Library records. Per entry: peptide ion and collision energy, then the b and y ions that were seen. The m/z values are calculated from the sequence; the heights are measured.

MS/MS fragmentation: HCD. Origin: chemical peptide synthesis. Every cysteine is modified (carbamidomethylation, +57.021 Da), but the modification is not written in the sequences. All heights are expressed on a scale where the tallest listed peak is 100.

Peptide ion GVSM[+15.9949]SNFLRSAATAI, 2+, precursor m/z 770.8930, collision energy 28
132.102,37 = y1 | 157.097,24 = b2 | 203.139,100 = y2 | 244.129,32 = b3 | 304.187,51 = y3 | 375.224,20 = y4 | 391.165,14 = b4 | 446.261,2 = y5
478.197,10 = b5 | 504.750,10 = b9²⁺ | 533.293,4 = y6 | 548.266,24 = b10²⁺ | 583.785,50 = b11²⁺ | 619.303,64 = b12²⁺ | 669.827,73 = b13²⁺ | 689.394,60 = y7
692.848,8 = y13²⁺ | 705.346,29 = b14²⁺ | 739.308,10 = b7 | 802.478,43 = y8 | 852.392,22 = b8 | 949.547,31 = y9 | 1008.493,34 = b9 | 1063.589,30 = y10
1095.525,18 = b10 | 1150.621,54 = y11 | 1166.562,59 = b11 | 1237.599,93 = b12 | 1297.657,8 = y12 | 1338.647,34 = b13 | 1384.689,13 = y13 | 1409.684,16 = b14

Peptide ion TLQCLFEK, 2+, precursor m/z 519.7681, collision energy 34
147.113,31 = y1 | 215.139,45 = b2 | 276.155,32 = y2 | 343.198,5 = b3 | 412.702,5 = y6²⁺ | 423.224,58 = y3 | 469.244,4 = y7²⁺ | 503.228,4 = b4
536.308,36 = y4 | 696.339,71 = y5 | 824.397,100 = y6 | 937.481,11 = y7

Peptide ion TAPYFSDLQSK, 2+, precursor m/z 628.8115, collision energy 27
147.113,2 = y1 | 173.092,6 = b2 | 234.145,1 = y2 | 270.145,1 = b3 | 362.203,1 = y3 | 412.711,1 = y7²⁺ | 433.208,1 = b4 | 475.287,3 = y4
494.243,1 = y8²⁺ | 542.769,100 = y9²⁺ | 578.288,2 = y10²⁺ | 580.277,1 = b5 | 590.314,1 = y5 | 677.346,6 = y6 | 824.415,16 = y7 | 987.478,6 = y8
1084.531,8 = y9

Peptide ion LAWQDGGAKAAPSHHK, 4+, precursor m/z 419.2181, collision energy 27
147.113,26 = y1 | 185.128,46 = b2 | 284.172,18 = y2 | 303.161,21 = y5²⁺ | 338.680,7 = y6²⁺ | 354.193,13 = y11³⁺ | 371.208,4 = b3 | 374.198,6 = y7²⁺
421.231,6 = y3 | 435.222,6 = y13³⁺ | 438.246,4 = y8²⁺ | 473.764,2 = y9²⁺ | 497.248,41 = y14³⁺ | 502.275,4 = y10²⁺ | 508.263,3 = y4 | 520.927,12 = y15³⁺
530.786,29 = y11²⁺ | 588.299,89 = y12²⁺ | 605.315,46 = y5 | 652.329,100 = y13²⁺ | 671.315,9 = b6 | 676.353,12 = y6 | 745.368,7 = y14²⁺ | 747.390,20 = y7
875.485,4 = y8

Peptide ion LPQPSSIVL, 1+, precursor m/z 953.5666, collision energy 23
339.203,11 = b3 | 436.255,2 = b4 | 523.287,12 = b5 | 610.320,19 = b6 | 615.371,87 = y6 | 723.404,89 = b7 | 743.430,19 = y7 | 822.472,100 = b8
840.483,17 = y8

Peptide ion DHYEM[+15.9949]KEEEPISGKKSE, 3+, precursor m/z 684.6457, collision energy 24
148.060,8 = y1 | 235.092,13 = y2 | 253.093,62 = b2 | 363.187,10 = y3 | 416.156,17 = b3 | 423.240,100 = y8²⁺ | 475.190,8 = b7²⁺ | 487.761,16 = y9²⁺
539.711,15 = b8²⁺ | 545.199,8 = b4 | 548.304,18 = y5 | 552.283,4 = y10²⁺ | 604.232,66 = b9²⁺ | 616.804,5 = y11²⁺ | 635.336,40 = y6 | 652.759,17 = b10²⁺
692.234,8 = b5 | 709.301,26 = b11²⁺ | 748.420,9 = y7 | 752.817,7 = b12²⁺ | 754.369,8 = y13²⁺ | 818.890,21 = y14²⁺ | 820.329,4 = b6 | 845.473,53 = y8
900.422,61 = y15²⁺ | 909.422,13 = b15²⁺ | 974.515,5 = y9 | 1078.415,4 = b8 | 1103.558,5 = y10 | 1207.457,16 = b9

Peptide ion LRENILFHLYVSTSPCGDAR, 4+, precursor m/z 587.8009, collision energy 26
175.119,4 = y1 | 246.156,20 = y2 | 289.621,1 = y5²⁺ | 338.148,100 = y6²⁺ | 361.183,1 = y3 | 381.664,11 = y7²⁺ | 418.204,18 = y4 | 512.290,7 = b8²⁺
513.278,1 = b4 | 568.832,14 = b9²⁺ | 578.235,23 = y5 | 626.362,4 = b5 | 644.333,1 = b16³⁺ | 650.364,34 = b10²⁺ | 675.288,66 = y6 | 699.898,34 = b11²⁺
739.446,5 = b6 | 743.414,17 = b12²⁺ | 762.320,3 = y7 | 793.938,8 = b13²⁺ | 837.454,9 = b14²⁺ | 886.515,5 = b7

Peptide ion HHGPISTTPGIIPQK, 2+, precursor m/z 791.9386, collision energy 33
147.113,5 = y1 | 275.125,55 = b2 | 275.171,5 = y2 | 332.147,5 = b3 | 372.224,100 = y3 | 485.308,9 = y4 | 493.246,6 = b10²⁺ | 542.283,3 = b5
549.788,3 = b11²⁺ | 606.330,1 = b12²⁺ | 629.315,2 = b6 | 723.409,19 = y14²⁺ | 730.363,2 = b7 | 752.466,11 = y7 | 831.411,6 = b8 | 853.514,2 = y8
985.485,6 = b10 | 1041.594,3 = y10 | 1098.569,18 = b11 | 1154.678,2 = y11 | 1211.653,35 = b12 | 1251.731,6 = y12 | 1308.752,23 = y13

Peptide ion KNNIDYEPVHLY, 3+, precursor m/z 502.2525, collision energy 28
182.081,22 = y1 | 293.153,6 = b5²⁺ | 295.165,4 = y2 | 314.676,49 = y5²⁺ | 357.188,10 = b3 | 374.685,2 = b6²⁺ | 432.224,19 = y3 | 439.206,2 = b7²⁺
460.729,2 = y7²⁺ | 470.272,17 = b4 | 531.293,4 = y4 | 585.299,70 = b5 | 605.796,1 = b10²⁺ | 628.345,100 = y5 | 662.338,1 = b11²⁺ | 748.362,47 = b6
757.388,8 = y6 | 877.405,12 = b7 | 920.451,5 = y7 | 1035.478,1 = y8

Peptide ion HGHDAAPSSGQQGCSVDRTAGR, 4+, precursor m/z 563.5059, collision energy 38
166.577,6 = b3²⁺ | 175.119,10 = y1 | 195.088,8 = b2 | 224.090,45 = b4²⁺ | 232.140,3 = y2 | 259.609,73 = b5²⁺ | 280.667,15 = y5²⁺ | 295.128,24 = b6²⁺
303.178,3 = y3 | 332.147,7 = b3 | 338.180,3 = y6²⁺ | 343.654,6 = b7²⁺ | 387.170,4 = b8²⁺ | 387.714,3 = y7²⁺ | 404.225,10 = y4 | 431.230,12 = y8²⁺
447.173,24 = b4 | 511.246,10 = y9²⁺ | 518.211,31 = b5 | 539.757,70 = y10²⁺ | 554.925,19 = y16³⁺ | 560.326,15 = y5 | 589.248,100 = b6 | 603.786,55 = y11²⁺
667.815,19 = y12²⁺ | 686.312,3 = y20³⁺ | 696.326,55 = y13²⁺ | 739.842,75 = y14²⁺ | 773.333,3 = b8 | 783.358,98 = y15²⁺ | 788.831,9 = b16²⁺ | 831.884,62 = y16²⁺
867.403,3 = y17²⁺

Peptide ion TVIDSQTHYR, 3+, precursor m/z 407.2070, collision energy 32
175.119,32 = y1 | 201.123,67 = b2 | 238.124,4 = y3²⁺ | 288.648,4 = y4²⁺ | 338.182,38 = y2 | 352.677,3 = y5²⁺ | 396.193,40 = y6²⁺ | 453.707,42 = y7²⁺
475.241,44 = y3 | 510.249,18 = y8²⁺ | 576.289,75 = y4 | 704.347,28 = y5 | 791.379,81 = y6 | 906.406,100 = y7 | 1019.490,2 = y8